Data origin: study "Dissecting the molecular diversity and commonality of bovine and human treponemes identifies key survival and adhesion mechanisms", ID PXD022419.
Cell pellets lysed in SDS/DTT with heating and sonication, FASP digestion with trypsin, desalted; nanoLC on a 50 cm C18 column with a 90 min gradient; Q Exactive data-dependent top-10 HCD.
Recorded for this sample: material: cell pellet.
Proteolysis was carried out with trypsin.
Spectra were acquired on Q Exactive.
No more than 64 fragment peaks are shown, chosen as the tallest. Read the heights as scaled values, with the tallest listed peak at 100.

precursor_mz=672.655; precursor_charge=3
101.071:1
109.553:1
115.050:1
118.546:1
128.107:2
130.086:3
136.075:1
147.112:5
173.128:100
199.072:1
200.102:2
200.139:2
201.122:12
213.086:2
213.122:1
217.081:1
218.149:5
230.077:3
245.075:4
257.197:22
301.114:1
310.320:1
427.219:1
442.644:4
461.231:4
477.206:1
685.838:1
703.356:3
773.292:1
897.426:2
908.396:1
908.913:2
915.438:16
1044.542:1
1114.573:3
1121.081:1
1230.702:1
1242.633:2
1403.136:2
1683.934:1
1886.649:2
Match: SLGGDESGAGAAKPDLENEAK
Confidence: 0.90
Modified residues: none
Molecular formula: C82H134N24O35
Theoretical neutral mass: 2014.9443 Da
Matched intensity: 77%
Bond coverage: 9 of 20
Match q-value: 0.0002
Protein match: Cytidylate kinase (cmk, A0AA87NSD3)
Residues whose order the peaks leave open: S1-L2, G3-S7, G8-A9, G10-A11, A12-K13, P14-D15, L16-E17, N18-E19
Matched peaks: 173.128 -> a2; 915.438 -> y8; 201.122 -> b2; 218.149 -> y2; 147.112 -> y1; 245.075 -> internal DE; 461.231 -> y4; 230.077 -> internal GGD; 130.086 -> y1-NH3; 703.356 -> y6; 1114.573 -> y10; 213.086 -> internal PD; 1242.633 -> y12; 200.139 -> y2-H2O; 200.102 -> internal AGA; 897.426 -> y8-H2O; 685.838 -> y14^2; 217.081 -> internal ES; 199.072 -> internal ES-H2O; 115.050 -> internal GG